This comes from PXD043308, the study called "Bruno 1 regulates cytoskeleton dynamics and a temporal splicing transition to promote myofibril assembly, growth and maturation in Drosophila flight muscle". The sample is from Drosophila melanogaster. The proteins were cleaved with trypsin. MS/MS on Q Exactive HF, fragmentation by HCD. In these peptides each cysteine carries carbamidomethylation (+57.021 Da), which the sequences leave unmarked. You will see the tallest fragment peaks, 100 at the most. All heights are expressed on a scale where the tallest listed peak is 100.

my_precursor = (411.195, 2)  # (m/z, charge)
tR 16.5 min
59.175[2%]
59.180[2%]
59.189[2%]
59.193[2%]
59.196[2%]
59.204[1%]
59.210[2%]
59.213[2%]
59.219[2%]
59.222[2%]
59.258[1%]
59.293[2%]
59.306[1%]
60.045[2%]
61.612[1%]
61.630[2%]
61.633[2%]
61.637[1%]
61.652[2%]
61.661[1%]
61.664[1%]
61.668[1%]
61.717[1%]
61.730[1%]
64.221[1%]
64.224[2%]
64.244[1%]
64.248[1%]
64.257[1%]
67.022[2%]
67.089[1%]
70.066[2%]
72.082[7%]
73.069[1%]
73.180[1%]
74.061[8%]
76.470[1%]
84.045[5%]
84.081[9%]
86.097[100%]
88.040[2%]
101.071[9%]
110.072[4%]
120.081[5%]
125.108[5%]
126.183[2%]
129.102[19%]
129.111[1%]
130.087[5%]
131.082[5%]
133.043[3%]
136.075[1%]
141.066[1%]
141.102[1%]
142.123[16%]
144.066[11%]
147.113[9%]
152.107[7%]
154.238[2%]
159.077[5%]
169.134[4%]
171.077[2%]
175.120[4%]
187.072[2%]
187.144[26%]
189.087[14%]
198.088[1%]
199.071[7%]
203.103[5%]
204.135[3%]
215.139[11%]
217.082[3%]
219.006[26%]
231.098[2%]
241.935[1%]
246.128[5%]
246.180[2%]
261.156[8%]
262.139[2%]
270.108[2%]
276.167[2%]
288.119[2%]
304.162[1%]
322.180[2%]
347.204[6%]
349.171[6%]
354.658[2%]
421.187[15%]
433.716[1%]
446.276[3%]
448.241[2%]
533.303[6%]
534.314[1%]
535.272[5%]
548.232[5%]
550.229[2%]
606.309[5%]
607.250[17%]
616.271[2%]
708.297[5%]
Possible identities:
  LTGECGGK 0.99
Mods: only the fixed ones
Explained intensity: 48%
Protein match: Multifunctional fusion protein (P5CDh1, Q8T3P0)
Location: 322-329
Organism: Drosophila melanogaster
Neutral mass: 820.375 Da
Order not shown by the fragments: none
Peak identities: 74.061: imm(T), 84.045: imm(E-H2O), 84.081: imm(K-NH3), 86.097: imm(L/I), 129.102: y1-H2O, 130.087: y1-NH3, 133.043: imm(C(cam)), 147.113: y1, 187.144: a2, 204.135: y2, 215.139: b2, 261.156: y3, 270.108: internal TGE-H2O, 288.119: internal TGE, 421.187: y4, 550.229: y5, 607.250: y6, 708.297: y7